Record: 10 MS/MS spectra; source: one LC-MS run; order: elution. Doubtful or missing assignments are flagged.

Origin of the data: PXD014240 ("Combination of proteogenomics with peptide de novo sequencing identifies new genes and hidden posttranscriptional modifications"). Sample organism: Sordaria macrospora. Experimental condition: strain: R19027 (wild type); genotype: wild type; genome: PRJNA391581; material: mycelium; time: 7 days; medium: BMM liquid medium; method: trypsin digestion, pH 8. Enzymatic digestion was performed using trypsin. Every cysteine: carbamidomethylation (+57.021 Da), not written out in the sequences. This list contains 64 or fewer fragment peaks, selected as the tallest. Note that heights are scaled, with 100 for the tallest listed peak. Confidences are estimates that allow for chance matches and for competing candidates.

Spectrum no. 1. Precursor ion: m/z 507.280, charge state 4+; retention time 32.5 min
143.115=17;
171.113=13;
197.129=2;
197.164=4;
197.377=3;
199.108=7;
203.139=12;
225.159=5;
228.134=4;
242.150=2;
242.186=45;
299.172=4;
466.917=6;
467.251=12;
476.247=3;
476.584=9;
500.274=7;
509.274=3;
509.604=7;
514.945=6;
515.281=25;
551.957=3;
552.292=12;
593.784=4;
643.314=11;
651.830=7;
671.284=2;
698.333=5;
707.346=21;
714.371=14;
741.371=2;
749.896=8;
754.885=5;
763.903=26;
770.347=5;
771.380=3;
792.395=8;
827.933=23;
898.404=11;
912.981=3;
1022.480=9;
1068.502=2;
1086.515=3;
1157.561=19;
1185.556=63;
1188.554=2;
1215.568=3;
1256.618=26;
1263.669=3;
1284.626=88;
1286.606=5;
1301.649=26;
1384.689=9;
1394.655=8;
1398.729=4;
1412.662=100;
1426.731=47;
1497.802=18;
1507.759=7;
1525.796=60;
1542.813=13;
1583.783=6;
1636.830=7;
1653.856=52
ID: LKPTSTKPTHDGYVQLGIA - low
Identified fragments: y2 = 203.139, b2-NH3 = 225.159, y3-H2O = 242.150, b2 = 242.186, int QLG = 299.172, y13^3 = 466.917, b13^3 = 476.247, b14^3 = 509.274, int PTSTK = 515.281, b15^3 = 551.957, b14-NH3^2 = 754.885, b12 = 1263.669, y13 = 1398.729, b13 = 1426.731, a14 = 1497.802, b14 = 1525.796, b15-NH3 = 1636.830, b15 = 1653.856

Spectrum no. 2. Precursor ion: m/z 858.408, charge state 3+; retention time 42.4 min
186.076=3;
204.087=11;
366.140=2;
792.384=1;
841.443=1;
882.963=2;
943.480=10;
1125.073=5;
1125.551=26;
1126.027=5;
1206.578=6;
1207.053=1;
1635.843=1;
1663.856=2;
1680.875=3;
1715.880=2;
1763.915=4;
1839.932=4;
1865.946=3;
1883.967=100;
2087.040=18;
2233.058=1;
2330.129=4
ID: DQPSLSDEETLRPSEN(deam)SQSSIPR - very low; else DQPSLSDEETLRPSENSQSSIPR with an M+1 precursor - very low; else DQPSLSDEETLRPSENSQ(deam)SSIPR - very low
Identified fragments, taking the likeliest candidate: y20 = 2233.058, y21 = 2330.129

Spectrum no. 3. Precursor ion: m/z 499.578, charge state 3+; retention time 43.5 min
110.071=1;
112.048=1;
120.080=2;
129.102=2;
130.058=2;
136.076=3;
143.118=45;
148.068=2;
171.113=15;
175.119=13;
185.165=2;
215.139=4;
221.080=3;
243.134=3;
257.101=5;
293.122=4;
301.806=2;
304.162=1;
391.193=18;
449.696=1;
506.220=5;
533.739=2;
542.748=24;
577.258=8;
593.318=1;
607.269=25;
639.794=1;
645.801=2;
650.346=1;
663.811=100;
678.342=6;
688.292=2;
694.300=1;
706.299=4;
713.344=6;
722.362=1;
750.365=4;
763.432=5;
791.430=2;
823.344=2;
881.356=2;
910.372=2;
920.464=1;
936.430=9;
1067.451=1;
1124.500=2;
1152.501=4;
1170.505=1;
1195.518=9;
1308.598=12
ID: unknown

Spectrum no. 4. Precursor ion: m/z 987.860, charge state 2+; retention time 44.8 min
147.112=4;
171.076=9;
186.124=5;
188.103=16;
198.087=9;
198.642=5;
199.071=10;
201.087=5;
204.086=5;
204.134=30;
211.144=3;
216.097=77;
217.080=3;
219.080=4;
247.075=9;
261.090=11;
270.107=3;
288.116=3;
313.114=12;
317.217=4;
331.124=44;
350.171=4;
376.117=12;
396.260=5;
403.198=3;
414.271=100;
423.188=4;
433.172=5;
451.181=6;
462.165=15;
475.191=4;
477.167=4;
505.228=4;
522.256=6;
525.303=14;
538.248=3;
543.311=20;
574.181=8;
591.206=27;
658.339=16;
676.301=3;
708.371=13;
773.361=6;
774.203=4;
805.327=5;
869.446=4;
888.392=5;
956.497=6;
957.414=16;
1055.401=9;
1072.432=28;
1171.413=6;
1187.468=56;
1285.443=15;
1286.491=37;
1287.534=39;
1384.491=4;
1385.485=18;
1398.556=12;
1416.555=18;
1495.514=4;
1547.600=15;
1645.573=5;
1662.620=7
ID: NTDMEVDDS(ph)DDDEPLGK - high
Identified fragments: y1 = 147.112, y2-H2O = 186.124, a2 = 188.103, b2-H2O = 198.087, b2-NH3 = 199.071, y2 = 204.134, int PL = 211.144, b2 = 216.097, int TD = 217.080, int DM-CO = 219.080, int DM = 247.075, int ME = 261.090, b3-H2O = 313.114, y3 = 317.217, b3 = 331.124, int DME = 376.117, y4-H2O = 396.260, y4 = 414.271, b4 = 462.165, int TDME = 477.167, y5-H2O = 525.303, y5 = 543.311, b5-NH3 = 574.181, b5 = 591.206, y6 = 658.339, y7 = 773.361, y8 = 888.392, y9-H3PO4 = 957.414, y10-H3PO4 = 1072.432, y11-H3PO4 = 1187.468, y11 = 1285.443

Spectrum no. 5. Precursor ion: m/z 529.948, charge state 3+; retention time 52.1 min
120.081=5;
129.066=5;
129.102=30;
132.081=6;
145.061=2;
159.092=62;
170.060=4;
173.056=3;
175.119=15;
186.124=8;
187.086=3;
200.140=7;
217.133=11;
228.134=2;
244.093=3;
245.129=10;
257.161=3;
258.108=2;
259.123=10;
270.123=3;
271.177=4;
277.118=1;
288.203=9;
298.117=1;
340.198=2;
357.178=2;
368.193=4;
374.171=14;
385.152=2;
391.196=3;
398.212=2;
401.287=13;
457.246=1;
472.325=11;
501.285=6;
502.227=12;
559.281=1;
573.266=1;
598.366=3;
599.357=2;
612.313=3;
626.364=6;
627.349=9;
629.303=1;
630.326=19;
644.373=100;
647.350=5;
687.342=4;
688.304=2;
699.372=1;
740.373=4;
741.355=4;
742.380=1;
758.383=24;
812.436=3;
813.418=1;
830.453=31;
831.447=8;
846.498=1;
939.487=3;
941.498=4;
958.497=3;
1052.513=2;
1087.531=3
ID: AGKPFEQWN(deam)GALLR - fairly high
Identified fragments: b3-H2O^2 = 120.081, b2 = 129.066, int N(deam)G-CO = 145.061, immonium W = 159.092, int N(deam)G = 173.056, y1 = 175.119, int GK = 186.124, int PF-CO = 217.133, int N(deam)GA = 244.093, int PF = 245.129, b3 = 257.161, int EQ = 258.108, y2-NH3 = 271.177, int FE = 277.118, y2 = 288.203, int N(deam)GAL = 357.178, int PFE = 374.171, y3 = 401.287, y4 = 472.325, b5 = 501.285, int PFEQ = 502.227, b6-H2O = 612.313, y6-NH3 = 627.349, b6 = 630.326, y6 = 644.373, b7-H2O = 740.373, b7-NH3 = 741.355, b7 = 758.383, y7-NH3 = 813.418, y7 = 830.453

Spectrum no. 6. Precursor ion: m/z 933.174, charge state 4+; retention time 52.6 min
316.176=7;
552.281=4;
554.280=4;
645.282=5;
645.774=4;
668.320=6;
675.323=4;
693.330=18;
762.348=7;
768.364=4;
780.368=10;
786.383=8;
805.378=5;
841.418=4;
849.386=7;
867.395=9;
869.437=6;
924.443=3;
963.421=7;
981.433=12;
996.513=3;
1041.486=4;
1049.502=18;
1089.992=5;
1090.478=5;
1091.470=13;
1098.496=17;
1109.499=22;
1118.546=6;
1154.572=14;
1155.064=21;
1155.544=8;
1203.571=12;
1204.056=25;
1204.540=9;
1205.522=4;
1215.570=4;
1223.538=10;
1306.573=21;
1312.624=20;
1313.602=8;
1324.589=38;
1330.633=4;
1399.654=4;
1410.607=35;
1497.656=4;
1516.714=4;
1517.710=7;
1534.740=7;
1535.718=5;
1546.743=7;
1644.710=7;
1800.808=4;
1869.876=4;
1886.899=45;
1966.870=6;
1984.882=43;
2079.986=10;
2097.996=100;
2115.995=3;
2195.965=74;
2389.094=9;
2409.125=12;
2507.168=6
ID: HPVSSGGASSNQNTPIPNPSGVFSPPS(ph)PFHNGANHR - fairly high
Identified fragments: b3-H2O = 316.176, int PNPSGV = 552.281, y5 = 554.280, y6 = 668.320, b8-H2O = 675.323, b8 = 693.330, b9-H2O = 762.348, b9 = 780.368, y7 = 805.378, b10-H2O = 849.386, b10 = 867.395, b11-H2O = 963.421, b11 = 981.433, y9 = 1049.502, y20-NH3^2 = 1089.992, b12-H2O = 1091.470, y20^2 = 1098.496, b12 = 1109.499, y22-H3PO4^2 = 1154.572, y22-H3PO4^2 isotope = 1155.064, y22^2 = 1203.571, b13-H2O = 1205.522, y11-H3PO4 = 1215.570, b13 = 1223.538, b14-H2O = 1306.573, y12-H3PO4 = 1312.624, b14 = 1324.589, y13-H3PO4 = 1399.654, y12 = 1410.607, y13 = 1497.656, b16-H2O = 1516.714, b16-NH3 = 1517.710, b16 = 1534.740, y14-H3PO4 = 1546.743, y14 = 1644.710, y16 = 1800.808, y18-H3PO4 = 1886.899, y18-H2O = 1966.870, y18 = 1984.882, y20-H3PO4 = 2097.996, y20 = 2195.965, y22-NH3 = 2389.094, y23 = 2507.168

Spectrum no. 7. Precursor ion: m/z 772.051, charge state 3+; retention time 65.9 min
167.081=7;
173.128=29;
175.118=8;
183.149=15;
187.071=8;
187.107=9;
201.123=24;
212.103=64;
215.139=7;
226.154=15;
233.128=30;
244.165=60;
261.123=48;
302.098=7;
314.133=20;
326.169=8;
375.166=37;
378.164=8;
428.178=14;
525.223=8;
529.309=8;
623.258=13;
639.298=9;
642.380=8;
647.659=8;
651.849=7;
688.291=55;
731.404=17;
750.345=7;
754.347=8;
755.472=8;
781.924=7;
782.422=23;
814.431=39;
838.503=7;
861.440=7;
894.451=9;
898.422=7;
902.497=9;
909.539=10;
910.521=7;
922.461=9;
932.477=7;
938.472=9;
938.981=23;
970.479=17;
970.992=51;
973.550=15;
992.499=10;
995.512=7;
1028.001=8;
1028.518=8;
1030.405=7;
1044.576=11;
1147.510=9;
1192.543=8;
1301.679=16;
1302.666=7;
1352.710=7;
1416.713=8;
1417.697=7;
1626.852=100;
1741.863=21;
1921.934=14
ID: YPNPTDPLN(deam)GEAAAM(ox)LLREPK - fairly high
Identified fragments: int GE = 187.071, y3^2 = 187.107, int PN = 212.103, y2-H2O = 226.154, a2 = 233.128, y2 = 244.165, b2 = 261.123, int N(deam)GE = 302.098, int PTD = 314.133, int DPL = 326.169, b3 = 375.166, int NPTD = 428.178, y4 = 529.309, int PTDPLN(deam) = 639.298, y5 = 642.380, b6 = 688.291, y6 = 755.472, b8 = 898.422, y7 = 902.497, y18^2 = 970.479, y8 = 973.550, y9 = 1044.576, y12 = 1301.679, y13-CH4SO = 1352.710, y13 = 1416.713, y15 = 1626.852, y16 = 1741.863, y18-H2O = 1921.934

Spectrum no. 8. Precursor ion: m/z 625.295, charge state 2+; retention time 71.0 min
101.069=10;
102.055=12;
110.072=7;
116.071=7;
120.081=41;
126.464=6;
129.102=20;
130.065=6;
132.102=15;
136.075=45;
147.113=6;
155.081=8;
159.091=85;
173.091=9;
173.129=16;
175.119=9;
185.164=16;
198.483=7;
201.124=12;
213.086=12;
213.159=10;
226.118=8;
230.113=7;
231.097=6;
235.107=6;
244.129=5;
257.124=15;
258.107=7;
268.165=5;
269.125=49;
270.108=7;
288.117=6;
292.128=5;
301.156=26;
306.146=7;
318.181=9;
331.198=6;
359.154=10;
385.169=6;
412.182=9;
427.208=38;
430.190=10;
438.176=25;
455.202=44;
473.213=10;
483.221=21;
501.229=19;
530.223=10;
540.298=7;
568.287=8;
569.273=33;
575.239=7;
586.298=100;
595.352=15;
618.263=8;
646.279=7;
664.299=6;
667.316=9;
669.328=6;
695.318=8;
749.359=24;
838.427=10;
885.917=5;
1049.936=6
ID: AGETAAYPGNWL - high
Identified fragments: a2 = 101.069, immonium E = 102.055, y1 = 132.102, immonium Y = 136.075, int PG = 155.081, immonium W = 159.091, int TA = 173.091, int ET-H2O = 213.086, int TAA-H2O = 226.118, a3 = 230.113, int ET = 231.097, int AY = 235.107, int TAA = 244.129, b3 = 258.107, int PGN = 269.125, int GET-H2O = 270.108, int GET = 288.117, int AAY = 306.146, y2 = 318.181, b4 = 359.154, b5-H2O = 412.182, b5 = 430.190, int PGNW = 455.202, b6-H2O = 483.221, b6 = 501.229, y5-NH3 = 569.273, y5 = 586.298, b7-H2O = 646.279, b7 = 664.299, y6 = 749.359

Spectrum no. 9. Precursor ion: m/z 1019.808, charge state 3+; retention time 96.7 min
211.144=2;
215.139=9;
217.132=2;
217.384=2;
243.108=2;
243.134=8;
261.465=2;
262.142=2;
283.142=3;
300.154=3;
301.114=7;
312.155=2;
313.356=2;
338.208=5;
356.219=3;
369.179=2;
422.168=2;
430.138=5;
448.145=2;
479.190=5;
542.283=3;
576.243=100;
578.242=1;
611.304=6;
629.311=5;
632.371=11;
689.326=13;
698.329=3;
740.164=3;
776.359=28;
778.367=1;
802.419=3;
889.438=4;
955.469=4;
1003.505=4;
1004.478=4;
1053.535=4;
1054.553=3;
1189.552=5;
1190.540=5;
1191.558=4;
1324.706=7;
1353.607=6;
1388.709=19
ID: EIIADSIETVM(ox)NGQWYDANISLPGCDK with an M+2 precursor - low; else EIIADSIETVM(ox)NGQWYDAN(deam)ISLPGCDK with an M+1 precursor - very low; else EIIADSIETVMNGQW(ox)YDANISLPGCDK with an M+2 precursor - very low
Identified fragments, taking the likeliest candidate: int LP = 211.144, a2 = 215.139, b2 = 243.134, y2 = 262.142, int IAD = 300.154, int DAN = 301.114, b3-H2O = 338.208, b3 = 356.219, y3 = 422.168, int PGCD = 430.138, y4 = 479.190, b5 = 542.283, y5 = 576.243, b6-H2O = 611.304, b6 = 629.311, y6 = 689.326, y7 = 776.359, y8 = 889.438, b10-H2O = 1053.535, y11 = 1189.552

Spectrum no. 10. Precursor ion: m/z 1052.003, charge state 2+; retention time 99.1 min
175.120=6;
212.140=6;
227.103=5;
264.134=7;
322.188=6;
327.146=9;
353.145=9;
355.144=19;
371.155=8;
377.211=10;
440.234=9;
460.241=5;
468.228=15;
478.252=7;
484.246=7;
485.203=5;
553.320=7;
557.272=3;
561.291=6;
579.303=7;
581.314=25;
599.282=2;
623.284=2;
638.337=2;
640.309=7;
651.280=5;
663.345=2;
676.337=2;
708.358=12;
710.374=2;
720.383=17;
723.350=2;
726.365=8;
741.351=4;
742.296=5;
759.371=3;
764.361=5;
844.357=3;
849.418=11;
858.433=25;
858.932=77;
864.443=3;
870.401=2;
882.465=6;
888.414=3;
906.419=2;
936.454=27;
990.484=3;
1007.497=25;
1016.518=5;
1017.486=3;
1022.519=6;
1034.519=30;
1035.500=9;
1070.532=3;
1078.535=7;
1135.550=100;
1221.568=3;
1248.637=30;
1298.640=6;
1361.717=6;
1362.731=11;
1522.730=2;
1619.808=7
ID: (pyro)-EFEPPCLIGAASEGGANVFR - medium
Identified fragments: y1 = 175.120, int EP = 227.103, y2 = 322.188, int PPC = 355.144, int PPCL = 468.228, b4 = 485.203, int PPCLI = 581.314, int PPCLIG = 638.337, y7 = 720.383, b6 = 742.296, y8 = 849.418, y17^2 = 858.433, y9 = 936.454, y10 = 1007.497, y11 = 1078.535, y12 = 1135.550, y13 = 1248.637, y14 = 1361.717